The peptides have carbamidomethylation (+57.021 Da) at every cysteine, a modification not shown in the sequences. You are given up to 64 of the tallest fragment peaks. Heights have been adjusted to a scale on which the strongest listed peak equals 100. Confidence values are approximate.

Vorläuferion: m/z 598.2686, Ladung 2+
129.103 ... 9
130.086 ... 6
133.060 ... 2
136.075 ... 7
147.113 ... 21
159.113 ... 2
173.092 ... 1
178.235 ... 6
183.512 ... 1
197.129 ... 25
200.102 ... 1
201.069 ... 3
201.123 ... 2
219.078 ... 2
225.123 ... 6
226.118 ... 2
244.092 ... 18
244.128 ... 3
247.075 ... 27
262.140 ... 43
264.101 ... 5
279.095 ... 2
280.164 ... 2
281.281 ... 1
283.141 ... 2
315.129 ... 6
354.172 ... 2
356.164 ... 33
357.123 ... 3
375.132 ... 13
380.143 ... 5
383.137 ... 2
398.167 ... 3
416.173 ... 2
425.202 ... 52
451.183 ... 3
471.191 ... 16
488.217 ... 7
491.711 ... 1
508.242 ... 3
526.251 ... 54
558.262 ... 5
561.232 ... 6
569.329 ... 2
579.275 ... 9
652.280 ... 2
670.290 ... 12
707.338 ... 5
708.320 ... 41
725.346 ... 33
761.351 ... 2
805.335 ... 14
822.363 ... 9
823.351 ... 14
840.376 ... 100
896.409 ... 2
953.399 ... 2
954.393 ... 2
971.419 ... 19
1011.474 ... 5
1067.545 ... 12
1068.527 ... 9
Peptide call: (pyro)-QLMDQATYDK, firm
PTMs: cyclisation to pyroglutamate on the N-terminus
Monoisotopic mass: 1194.5227 Da
Neutral mass: 1194.523 Da
Explained peaks: 147.11 y1, 262.14 y2, 425.20 y3, 526.25 y4, 725.35 y6, 840.38 y7, 971.42 y8, 225.12 b2, 356.16 b3, 471.19 b4, 670.29 b6, 129.10 y1-H2O, 130.09 y1-NH3, 244.13 y2-H2O, 508.24 y4-H2O, 579.28 y5-H2O, 707.34 y6-H2O, 708.32 y6-NH3, 354.17 y6-H2O++, 822.36 y7-H2O, 823.35 y7-NH3, 953.40 y8-H2O, 954.39 y8-NH3, 652.28 b6-H2O, 197.13 a2, 173.09 int. AT, 200.10 int. QA, 219.08 int. MD-CO, 244.09 int. DQ, 247.08 int. MD, 279.10 int. YD, 315.13 int. DQA, 375.13 int. MDQ, 380.14 int. TYD, 451.18 int. ATYD, 488.22 int. LMDQ, 136.08 immonium Y

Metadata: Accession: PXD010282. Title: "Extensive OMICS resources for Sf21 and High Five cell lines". Organisms in this study: Spodoptera frugiperda and Trichoplusia ni. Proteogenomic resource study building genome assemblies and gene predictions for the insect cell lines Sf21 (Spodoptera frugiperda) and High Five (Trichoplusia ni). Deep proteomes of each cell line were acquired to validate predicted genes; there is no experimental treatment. Recorded for this sample: strain: High Five; material: cells; extract: tryptic peptides, high pH reversed-phase prefractionated; method: MaxQuant Andromeda peak list, HCD FTMS. The protein sample was treated with trypsin for digestion. The software merged each recognised isotope cluster into one peak at charge 1.